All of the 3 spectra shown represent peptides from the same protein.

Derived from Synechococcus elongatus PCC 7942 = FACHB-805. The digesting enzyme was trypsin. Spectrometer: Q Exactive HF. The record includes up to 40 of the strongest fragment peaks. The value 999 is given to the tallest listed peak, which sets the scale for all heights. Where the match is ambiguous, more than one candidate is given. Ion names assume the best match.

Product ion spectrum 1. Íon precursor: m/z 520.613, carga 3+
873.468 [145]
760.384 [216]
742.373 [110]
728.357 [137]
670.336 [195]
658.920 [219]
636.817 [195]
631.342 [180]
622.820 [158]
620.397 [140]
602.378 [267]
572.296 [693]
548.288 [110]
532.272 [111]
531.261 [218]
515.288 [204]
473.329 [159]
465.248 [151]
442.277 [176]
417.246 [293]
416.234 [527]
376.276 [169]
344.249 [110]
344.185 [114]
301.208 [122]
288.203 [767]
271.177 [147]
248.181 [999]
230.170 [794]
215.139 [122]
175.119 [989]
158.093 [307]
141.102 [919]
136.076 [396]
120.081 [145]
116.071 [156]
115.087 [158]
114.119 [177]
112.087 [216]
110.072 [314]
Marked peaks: y1 175.119, y2 288.203, y3 417.246, y4 532.272, y5 631.342, y6 760.384, y7 873.468, y8++ 515.288, b1 301.208, b2 416.234, b3 531.261, b4++ 344.185, b6++ 465.248, b8++ 572.296, b9++ 636.817, y1-NH3 158.093, y2-NH3 271.177, y6-H2O 742.373, b4-NH3 670.336, imm(R-NH3) 112.087, cleaved tag 230.170
Top hit: (tmt)-ADDRIEVDELR - 0.99

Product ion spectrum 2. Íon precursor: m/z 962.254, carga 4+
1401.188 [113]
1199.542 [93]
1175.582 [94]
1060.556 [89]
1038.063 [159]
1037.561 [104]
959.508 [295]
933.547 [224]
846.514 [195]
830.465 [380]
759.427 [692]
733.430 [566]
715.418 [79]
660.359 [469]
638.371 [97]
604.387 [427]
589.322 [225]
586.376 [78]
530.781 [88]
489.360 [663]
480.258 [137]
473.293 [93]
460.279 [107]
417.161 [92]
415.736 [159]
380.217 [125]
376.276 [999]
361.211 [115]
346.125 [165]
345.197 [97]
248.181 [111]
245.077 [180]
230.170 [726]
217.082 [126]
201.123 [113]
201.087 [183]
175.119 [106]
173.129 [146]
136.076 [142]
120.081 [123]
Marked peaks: y1 376.276, y2 489.360, y3 604.387, y4 733.430, y5 846.514, y6 933.547, b1 361.211, b2 460.279, b3 589.322, b4 660.359, b5 759.427, b6 830.465, b7 959.508, b8 1060.556, b9 1175.582, b15++ 1037.561, y3-H2O 586.376, y4-H2O 715.418, int(LS-CO) 173.129, int(EA) 201.087, int(LS) 201.123, int(TD) 217.082, int(DE) 245.077, int(ETD) 346.125, int(AETD) 417.161, int(DK(tmt)) 473.293, imm(F) 120.081, imm(Y) 136.076, cleaved tag 230.170, b15++ isotope 1038.063
Top hit: (tmt)-MVEAVAETDEALLDK(tmt)YFEDGDLSIEDIK(tmt) - 0.99

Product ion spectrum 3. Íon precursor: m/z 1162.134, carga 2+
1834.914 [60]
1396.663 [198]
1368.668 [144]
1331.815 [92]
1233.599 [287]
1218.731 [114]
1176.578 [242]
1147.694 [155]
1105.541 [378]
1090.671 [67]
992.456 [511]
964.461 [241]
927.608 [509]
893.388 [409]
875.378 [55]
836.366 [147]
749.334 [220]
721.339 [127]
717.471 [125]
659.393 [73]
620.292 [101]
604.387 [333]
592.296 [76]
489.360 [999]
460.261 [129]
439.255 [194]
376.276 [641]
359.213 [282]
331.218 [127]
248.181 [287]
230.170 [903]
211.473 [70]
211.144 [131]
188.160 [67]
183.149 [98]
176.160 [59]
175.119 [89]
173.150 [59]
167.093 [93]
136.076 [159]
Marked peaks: y1 376.276, y2 489.360, y3 604.387, y4 717.471, y6 927.608, y7 1090.671, y8 1147.694, y9 1218.731, y10 1331.815, b1 359.213, b2 460.261, b3 620.292, b4 749.334, b5 836.366, b6 893.388, b7 992.456, b8 1105.541, b9 1176.578, b10 1233.599, b11 1396.663, b15 1834.914, b6-H2O 875.378, a1 331.218, a3 592.296, a4 721.339, a7 964.461, a11 1368.668, int(PL-CO) 183.149, int(PL) 211.144, int(PLID) 439.255, imm(Y) 136.076, cleaved tag 230.170
Top hit: (tmt)-ETC(cam)ESGVLAGYPLIDIK(tmt) - 0.99

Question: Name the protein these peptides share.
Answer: Elongation factor G (fusA, Q31PV4).

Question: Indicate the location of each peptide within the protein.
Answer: MVEAVAETDEALLDKYFEDGDLSIEDIK (214-241), ADDRIEVDELR (360-370), ETCESGVLAGYPLIDIK (547-563).

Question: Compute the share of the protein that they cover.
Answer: 56 of 694 residues (8%).